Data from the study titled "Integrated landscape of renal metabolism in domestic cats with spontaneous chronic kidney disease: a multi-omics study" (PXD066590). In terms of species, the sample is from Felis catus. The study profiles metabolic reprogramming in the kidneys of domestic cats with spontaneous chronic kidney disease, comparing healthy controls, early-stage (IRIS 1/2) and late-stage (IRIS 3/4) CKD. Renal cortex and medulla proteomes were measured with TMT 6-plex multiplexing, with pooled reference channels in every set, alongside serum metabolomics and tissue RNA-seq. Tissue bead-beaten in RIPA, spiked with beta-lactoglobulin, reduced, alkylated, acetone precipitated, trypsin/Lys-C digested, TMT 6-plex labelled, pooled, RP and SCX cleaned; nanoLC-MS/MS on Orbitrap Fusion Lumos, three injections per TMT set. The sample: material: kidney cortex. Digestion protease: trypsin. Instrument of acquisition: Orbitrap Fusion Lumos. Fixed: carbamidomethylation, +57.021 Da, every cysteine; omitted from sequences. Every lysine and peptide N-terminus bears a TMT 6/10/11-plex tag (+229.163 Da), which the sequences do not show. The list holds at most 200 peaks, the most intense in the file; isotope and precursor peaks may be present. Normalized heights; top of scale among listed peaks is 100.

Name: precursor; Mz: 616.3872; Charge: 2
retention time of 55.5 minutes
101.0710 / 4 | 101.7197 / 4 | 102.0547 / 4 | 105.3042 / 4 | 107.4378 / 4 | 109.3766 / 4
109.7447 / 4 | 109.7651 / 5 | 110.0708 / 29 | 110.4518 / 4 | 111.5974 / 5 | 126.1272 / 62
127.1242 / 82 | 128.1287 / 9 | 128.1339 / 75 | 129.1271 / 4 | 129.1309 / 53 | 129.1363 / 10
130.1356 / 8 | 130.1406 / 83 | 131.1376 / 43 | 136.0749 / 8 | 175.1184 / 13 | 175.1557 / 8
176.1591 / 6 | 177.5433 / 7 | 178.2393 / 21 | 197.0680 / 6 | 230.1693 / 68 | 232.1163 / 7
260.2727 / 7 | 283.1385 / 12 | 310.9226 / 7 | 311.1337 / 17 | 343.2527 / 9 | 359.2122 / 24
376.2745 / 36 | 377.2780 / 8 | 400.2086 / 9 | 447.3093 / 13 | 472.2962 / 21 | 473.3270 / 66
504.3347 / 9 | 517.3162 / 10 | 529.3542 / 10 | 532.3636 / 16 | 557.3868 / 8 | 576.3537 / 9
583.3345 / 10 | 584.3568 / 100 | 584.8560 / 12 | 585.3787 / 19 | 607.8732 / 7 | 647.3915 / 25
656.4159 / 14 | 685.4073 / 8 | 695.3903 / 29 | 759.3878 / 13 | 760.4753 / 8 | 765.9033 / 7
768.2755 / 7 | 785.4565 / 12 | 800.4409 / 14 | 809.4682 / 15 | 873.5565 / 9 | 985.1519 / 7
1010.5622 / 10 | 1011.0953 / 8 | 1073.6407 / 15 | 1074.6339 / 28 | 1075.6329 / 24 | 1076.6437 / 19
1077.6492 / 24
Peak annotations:
376.27: y1
447.31: y2
576.35: y3
647.39: y4
760.48: y5
873.56: y6
359.21: b1
472.30: b2
585.38: b3
656.42: b4
785.46: b5
557.39: a3
607.87: precursor-NH3 2+
102.05: Imm-E
230.17: intact tag
126.13: reporter ion
127.12: reporter ion
128.13: reporter ion
128.13: reporter ion
129.13: reporter ion
129.13: reporter ion
129.14: reporter ion
130.14: reporter ion
130.14: reporter ion
131.14: reporter ion
377.28: y1 iso1
Suggested sequence: ELIAEAK (0.98)
Modified residues: only the fixed ones; Calculated mass: 1230.7589 Da; Mass error: +0.7 ppm; Intensity explained: 52%; Backbone bonds with an ion: 6 of 6; Stretches of unproven order: none